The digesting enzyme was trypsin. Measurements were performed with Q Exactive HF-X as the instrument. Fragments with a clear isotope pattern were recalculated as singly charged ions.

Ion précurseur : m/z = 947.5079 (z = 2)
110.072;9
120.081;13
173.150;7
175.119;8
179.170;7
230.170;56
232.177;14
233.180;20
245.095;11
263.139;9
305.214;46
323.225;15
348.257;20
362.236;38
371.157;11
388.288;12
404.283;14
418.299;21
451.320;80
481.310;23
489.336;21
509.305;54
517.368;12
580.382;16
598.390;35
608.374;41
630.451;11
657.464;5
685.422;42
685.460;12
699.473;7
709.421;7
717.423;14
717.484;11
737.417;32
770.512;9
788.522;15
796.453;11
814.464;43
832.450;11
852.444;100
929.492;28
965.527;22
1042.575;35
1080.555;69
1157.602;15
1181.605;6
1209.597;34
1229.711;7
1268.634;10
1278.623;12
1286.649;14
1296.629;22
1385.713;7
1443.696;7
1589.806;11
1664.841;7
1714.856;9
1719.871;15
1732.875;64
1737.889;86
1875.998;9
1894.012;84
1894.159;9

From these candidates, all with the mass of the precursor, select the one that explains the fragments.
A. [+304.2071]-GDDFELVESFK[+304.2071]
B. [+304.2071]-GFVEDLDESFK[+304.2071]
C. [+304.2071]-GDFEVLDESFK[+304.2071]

Answer: B

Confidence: near certain
Identified fragments: 120.081 Imm-F, 305.214 tag ion, 362.236 b1, 451.320 y1, 481.310 a2, 509.305 b2, 580.382 a3, 598.390 y2, 608.374 b3, 685.422 y3, 709.421 a4, 737.417 b4, 796.453 y4-18, 814.464 y4, 852.444 b5, 929.492 y5, 965.527 b6, 1042.575 y6, 1080.555 b7, 1157.602 y7, 1181.605 a8, 1209.597 b8, 1268.634 y8-18, 1278.623 b9-18, 1286.649 y8, 1296.629 b9, 1385.713 y9, 1443.696 b10, 1894.012 p